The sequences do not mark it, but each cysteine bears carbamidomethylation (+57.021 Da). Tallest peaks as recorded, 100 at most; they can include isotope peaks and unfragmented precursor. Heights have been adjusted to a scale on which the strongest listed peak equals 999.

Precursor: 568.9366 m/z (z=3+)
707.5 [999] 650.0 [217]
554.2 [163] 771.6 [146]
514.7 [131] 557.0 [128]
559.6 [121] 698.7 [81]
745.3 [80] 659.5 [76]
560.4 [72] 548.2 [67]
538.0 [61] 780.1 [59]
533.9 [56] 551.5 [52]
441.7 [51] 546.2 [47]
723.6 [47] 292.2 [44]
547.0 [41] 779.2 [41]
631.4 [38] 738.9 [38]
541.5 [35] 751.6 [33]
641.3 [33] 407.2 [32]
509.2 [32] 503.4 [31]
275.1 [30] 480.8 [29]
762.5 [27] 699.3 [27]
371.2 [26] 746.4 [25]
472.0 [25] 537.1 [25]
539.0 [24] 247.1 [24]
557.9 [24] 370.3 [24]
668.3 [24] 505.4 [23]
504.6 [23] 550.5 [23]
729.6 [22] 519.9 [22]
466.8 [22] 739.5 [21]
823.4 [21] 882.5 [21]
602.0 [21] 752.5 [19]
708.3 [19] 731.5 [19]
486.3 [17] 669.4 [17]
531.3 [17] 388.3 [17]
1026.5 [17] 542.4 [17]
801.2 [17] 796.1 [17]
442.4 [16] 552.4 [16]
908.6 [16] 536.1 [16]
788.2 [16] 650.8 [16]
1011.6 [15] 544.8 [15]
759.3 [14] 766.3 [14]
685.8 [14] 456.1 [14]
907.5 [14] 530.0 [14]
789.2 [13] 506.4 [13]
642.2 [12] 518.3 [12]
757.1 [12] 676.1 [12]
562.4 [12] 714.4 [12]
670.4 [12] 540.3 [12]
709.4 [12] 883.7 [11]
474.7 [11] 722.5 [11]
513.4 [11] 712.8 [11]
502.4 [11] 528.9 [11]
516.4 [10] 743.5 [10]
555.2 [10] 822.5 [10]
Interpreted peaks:
  707.5 y11++
  650.0 y10++
  771.6 y12++
  557.0 y9++
  698.7 y11-H2O++ or y11-NH3++
  745.3 y6+
  659.5 b10++
  780.1 b12++
  441.7 y7++
  292.2 b2+
  631.4 y5+
  407.2 b3+
  275.1 b2-NH3+
  480.8 b7++
  746.4 y6+ M+1
  823.4 b6+
  882.5 y7+
  602.0 b9++
Best hit: YKDWTEHNQDQIK (near certain)
PTMs: none
Calculated monoisotopic mass: 1703.7903 Da
Intensity explained: 49%
Cleavages seen: 10 of 12
Protein: DUF5067 domain-containing protein (NWMN_0753, A0A0H3K6U8)
Location: 138-150
Species: Staphylococcus aureus
Measured neutral mass: 1703.788 Da
Residues the ladder does not order: T5-E6, Q11-I12

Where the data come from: The sample originates from Staphylococcus aureus subsp. aureus str. Newman. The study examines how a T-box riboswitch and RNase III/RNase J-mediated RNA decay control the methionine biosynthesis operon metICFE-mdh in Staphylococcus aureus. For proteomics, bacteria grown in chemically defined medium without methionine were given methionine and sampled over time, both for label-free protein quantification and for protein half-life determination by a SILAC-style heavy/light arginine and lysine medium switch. Digestion protease: trypsin. Fragmentation = CID. Fragment m/z values are accurate only to about 0.5.